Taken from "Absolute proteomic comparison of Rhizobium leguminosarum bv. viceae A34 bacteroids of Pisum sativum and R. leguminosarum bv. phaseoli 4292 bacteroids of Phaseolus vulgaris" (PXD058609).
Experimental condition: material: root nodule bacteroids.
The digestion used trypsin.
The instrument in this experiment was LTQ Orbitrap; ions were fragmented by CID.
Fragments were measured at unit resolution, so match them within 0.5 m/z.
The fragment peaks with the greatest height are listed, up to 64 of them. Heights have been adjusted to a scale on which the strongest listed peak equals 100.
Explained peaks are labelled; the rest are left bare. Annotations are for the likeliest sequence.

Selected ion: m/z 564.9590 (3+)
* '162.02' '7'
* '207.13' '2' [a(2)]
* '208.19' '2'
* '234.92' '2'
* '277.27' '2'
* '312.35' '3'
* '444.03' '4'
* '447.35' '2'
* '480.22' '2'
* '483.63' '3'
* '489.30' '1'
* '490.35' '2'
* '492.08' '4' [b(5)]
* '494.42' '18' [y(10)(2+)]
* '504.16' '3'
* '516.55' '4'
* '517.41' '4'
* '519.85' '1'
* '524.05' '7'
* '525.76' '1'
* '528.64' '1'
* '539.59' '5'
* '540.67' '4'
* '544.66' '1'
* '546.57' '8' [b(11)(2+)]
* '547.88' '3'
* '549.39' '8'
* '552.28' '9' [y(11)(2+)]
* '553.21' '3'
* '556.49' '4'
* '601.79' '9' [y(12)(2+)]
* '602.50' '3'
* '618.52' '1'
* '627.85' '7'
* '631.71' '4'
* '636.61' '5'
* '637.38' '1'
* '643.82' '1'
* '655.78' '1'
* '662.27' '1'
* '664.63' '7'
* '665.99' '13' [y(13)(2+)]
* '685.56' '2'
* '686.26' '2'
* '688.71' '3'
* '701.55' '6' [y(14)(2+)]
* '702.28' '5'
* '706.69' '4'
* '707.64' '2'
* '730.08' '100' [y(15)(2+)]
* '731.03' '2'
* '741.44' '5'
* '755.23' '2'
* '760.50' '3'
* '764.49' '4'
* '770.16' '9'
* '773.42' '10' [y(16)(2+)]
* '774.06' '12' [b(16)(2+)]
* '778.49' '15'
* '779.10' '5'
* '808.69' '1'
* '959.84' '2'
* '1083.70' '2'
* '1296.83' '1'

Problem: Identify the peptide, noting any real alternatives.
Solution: FSGAEVDGRGDILAASK, probability 99%

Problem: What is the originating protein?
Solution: Inositol-1-monophosphatase (DLJ82_6452, A0A2Z4YWI8, Rhizobium leguminosarum), residues 247 to 263; it is shared, with other genes numbering 3.

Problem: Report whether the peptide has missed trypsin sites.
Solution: 1, C-terminal to R9.

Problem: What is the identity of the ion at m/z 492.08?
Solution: mz=492.08; ion=b(5); description=the first 5 residues (FSGAE), charge 1+